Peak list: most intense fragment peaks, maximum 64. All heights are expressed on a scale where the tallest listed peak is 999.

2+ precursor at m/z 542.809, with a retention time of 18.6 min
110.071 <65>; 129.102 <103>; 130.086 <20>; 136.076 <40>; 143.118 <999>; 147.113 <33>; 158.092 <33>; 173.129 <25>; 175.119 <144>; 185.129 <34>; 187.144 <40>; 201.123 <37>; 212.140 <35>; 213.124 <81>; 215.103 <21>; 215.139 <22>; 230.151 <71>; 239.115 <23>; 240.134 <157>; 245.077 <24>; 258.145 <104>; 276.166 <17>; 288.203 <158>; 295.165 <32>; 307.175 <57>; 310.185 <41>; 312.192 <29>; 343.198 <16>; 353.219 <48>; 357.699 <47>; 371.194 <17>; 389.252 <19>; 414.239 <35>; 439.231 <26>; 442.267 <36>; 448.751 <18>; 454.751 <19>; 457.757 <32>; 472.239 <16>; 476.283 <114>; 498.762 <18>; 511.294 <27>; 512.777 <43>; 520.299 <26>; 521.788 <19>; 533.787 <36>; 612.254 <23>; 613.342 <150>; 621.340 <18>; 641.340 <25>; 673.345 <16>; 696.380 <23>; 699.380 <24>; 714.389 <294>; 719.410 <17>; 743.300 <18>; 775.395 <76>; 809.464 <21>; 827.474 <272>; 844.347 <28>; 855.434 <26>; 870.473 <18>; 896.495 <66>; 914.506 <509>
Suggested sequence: (cam)-ISLTHSLTR
Certainty: 80%
Other candidates: something else (20%)
Observed mass: 1083.603 Da
Peak annotations: y1 175.119 | y2 276.166 | y3 389.252 | y4 476.283 | y5 613.342 | y5++ 307.175 | y6 714.389 | y6++ 357.699 | y7 827.474 | y7++ 414.239 | y8 914.506 | y8++ 457.757 | b2 258.145 | y1-NH3 158.092 | y8-H2O 896.495 | y8-H2O++ 448.751 | b2-H2O 240.134 | b3-H2O 353.219 | a1 143.118 | a2 230.151 | internal-SL-CO 173.129 | internal-LT-CO 187.144 | internal-SL 201.123 | internal-LT 215.139 | internal-TH 239.115 | internal-SLTH 439.231 | Imm-H 110.071

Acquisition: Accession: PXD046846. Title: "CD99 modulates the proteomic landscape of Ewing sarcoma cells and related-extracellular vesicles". The sample was obtained from Homo sapiens. Sample details: strain: TC-71; material: extracellular vesicles from cell culture medium; health: Ewing sarcoma; medium: IMDM with 10% vesicle-depleted fetal bovine serum; time: 24 h conditioning; extract: RIPA lysate, tryptic digest. Digestion was done with trypsin. Data were collected on Q Exactive.